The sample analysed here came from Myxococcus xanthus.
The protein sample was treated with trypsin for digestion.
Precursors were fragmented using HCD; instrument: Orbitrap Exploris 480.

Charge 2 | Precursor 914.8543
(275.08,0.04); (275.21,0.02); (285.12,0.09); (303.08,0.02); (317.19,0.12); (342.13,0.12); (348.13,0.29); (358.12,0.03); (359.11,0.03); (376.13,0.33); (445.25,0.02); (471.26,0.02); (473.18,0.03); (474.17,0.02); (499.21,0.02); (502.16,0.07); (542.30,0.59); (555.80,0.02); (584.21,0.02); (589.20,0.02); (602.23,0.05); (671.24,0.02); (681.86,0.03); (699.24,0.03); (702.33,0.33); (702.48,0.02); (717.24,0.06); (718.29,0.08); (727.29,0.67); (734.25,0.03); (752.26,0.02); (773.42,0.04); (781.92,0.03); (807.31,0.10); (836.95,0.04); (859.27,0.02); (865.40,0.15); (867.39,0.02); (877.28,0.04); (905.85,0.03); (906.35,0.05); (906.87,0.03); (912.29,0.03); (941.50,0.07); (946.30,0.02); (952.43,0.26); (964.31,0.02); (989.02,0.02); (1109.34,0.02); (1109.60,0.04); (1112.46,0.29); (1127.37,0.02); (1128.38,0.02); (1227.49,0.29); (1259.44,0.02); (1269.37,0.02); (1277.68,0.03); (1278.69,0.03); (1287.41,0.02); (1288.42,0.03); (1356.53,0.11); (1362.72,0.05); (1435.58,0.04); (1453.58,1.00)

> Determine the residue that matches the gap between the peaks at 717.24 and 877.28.
The gap is 160.04, which matches cysteine (C) with carbamidomethylation, residue mass 160.03.

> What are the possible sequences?
- TGGC[+57.0215]PEDC[+57.0215]SYC[+57.0215]PQAAR (confidence 99%)

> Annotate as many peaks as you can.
{"275.08": "int(GGC[+57.0215])", "317.19": "y3", "342.13": "int(PED)", "348.13": "a4", "358.12": "b4-H2O", "376.13": "b4", "445.25": "y4", "473.18": "b5", "502.16": "int(C[+57.0215]PED)", "542.30": "y5", "584.21": "b6-H2O", "589.20": "int(PEDC[+57.0215]S)", "602.23": "b6", "699.24": "b7-H2O", "702.33": "y6", "717.24": "b7", "718.29": "y12-H2O^2+", "727.29": "y12^2+", "752.26": "int(PEDC[+57.0215]SY)", "807.31": "y13^2+", "859.27": "b8-H2O", "865.40": "y7", "877.28": "b8", "905.85": "p-H2O^2+", "906.35": "p-NH3^2+", "946.30": "b9-H2O", "952.43": "y8", "964.31": "b9", "1112.46": "y9", "1127.37": "b10", "1128.38": "b10 M+1", "1227.49": "y10", "1287.41": "b11", "1288.42": "b11 M+1", "1356.53": "y11", "1435.58": "y12-H2O", "1453.58": "y12"}

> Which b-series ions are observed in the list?
b4, b5, b6, b7, b8, b9, b10 and b11.